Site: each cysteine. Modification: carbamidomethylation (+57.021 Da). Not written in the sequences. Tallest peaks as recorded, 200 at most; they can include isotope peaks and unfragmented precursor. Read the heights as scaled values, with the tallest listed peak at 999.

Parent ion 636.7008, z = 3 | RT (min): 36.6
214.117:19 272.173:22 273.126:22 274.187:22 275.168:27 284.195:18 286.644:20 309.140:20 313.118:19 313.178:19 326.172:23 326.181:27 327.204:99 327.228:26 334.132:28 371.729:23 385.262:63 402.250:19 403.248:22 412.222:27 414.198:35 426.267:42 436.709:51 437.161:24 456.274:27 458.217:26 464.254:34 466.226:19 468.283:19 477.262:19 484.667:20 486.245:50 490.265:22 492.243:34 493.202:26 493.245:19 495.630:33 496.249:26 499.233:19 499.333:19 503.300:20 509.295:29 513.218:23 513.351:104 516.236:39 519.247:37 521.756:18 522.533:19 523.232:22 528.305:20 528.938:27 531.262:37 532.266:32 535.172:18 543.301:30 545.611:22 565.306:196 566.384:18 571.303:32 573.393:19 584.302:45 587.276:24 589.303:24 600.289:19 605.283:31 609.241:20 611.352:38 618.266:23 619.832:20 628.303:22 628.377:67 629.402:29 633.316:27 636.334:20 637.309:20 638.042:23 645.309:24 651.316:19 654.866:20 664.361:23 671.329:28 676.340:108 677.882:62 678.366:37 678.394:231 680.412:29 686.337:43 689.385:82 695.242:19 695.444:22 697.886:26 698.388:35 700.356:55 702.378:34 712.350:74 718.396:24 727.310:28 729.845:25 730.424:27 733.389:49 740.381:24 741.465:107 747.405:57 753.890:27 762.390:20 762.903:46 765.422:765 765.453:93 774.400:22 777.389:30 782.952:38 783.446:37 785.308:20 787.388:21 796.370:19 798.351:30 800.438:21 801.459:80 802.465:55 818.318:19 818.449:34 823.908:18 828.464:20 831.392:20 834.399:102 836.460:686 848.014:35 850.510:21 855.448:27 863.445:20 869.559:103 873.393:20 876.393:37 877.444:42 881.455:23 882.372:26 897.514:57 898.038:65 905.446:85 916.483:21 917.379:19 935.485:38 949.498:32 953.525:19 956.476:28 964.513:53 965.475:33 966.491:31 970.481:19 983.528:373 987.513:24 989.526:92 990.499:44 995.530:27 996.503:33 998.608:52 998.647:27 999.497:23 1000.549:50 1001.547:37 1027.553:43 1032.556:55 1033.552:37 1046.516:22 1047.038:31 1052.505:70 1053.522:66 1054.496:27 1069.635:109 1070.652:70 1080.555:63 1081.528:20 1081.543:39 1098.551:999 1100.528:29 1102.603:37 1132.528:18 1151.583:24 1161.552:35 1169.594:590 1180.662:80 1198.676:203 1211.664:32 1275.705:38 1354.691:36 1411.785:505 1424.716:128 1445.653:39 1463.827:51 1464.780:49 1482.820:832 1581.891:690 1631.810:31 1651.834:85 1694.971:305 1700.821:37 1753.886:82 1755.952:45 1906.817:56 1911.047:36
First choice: [Carbamyl]-AVLVAGGVEAEKLDKLPR (prob. 80%)
Peak assignments: b2 214.117, y2 272.173, int. LVA 284.195, b3 327.204, y3 385.262, b4 426.267, y4 513.351, b7 611.352, y5 628.377, y12^2 677.882, b14-18^2 689.385, y13-17^2 697.886, b14^2 698.388, y14-17^2 733.389, y6 741.465, y15-17^2 782.952, y15-17^2 iso1 783.446, y7 869.559, y17^2 897.514, y8 998.608, y9 1069.635, y10-18 1180.662, y10 1198.676, y13 1411.785, y14 1482.820, y15 1581.891, y16 1694.971

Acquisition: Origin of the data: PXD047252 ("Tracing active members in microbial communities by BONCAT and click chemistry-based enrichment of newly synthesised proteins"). The study covers Saccharomyces cerevisiae and Escherichia coli str. K-12 substr. W3110. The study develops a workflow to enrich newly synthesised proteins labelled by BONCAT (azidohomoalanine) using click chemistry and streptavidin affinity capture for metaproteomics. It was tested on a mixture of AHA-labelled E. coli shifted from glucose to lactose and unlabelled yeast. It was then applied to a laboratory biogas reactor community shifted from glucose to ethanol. Ball-mill lysis, acetone or methanol/chloroform protein extraction, click-chemistry biotin tagging, enrichment on amino acid-blocked streptavidin beads with DTT elution, FASP tryptic digestion; nanoLC timsTOF Pro in PASEF mode. Recorded for this sample: extract: newly synthesised protein eluate (amino acid-blocked streptavidin beads). The protease used was trypsin. Mass spectrometer used: Bruker Daltonics timsTOF series.